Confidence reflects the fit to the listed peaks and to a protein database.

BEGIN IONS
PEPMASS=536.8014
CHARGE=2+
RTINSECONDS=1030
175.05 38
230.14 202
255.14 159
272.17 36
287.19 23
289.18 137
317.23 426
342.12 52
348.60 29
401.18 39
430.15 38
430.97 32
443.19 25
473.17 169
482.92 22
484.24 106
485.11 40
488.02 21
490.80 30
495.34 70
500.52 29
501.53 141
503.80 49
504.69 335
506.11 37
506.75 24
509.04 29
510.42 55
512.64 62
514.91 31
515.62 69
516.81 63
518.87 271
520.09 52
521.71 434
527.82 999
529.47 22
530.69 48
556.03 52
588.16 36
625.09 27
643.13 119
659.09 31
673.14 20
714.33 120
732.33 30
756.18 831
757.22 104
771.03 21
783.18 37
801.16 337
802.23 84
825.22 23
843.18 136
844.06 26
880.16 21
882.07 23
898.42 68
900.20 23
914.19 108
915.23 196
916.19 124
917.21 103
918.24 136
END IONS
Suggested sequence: [+229.1629]-SPAASASPR
ID confidence: near certain
Other possibilities: none in contention
Elemental formula: C42[13C]4H78N13[15N]O15
Precursor error: +0.6 ppm
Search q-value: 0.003
Measured neutral mass: 1071.588 Da
Order taken from the database: none
Peak assignments:
  527.82 p-H2O++
  756.18 y8
  317.23 b1
  801.16 b7
  289.18 a1
  714.33 b6
  643.13 b5
  757.22 y8 M+1
  802.23 b7 M+1
  898.42 b8
  556.03 b4
  430.15 y4
  175.05 y1
  783.18 b7-H2O
  272.17 y2
  588.16 y6
  659.09 y7
  625.09 b5-H2O

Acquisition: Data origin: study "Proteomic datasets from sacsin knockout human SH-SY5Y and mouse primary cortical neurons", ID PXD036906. Biological source: Mus musculus. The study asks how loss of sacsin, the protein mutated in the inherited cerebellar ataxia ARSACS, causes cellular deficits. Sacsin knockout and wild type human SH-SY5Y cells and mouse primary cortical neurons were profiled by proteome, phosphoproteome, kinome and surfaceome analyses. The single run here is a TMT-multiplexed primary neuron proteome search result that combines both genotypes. Protease: trypsin. Fragmentation used: CID. Fragment masses are of low resolution, good to about 0.5 m/z.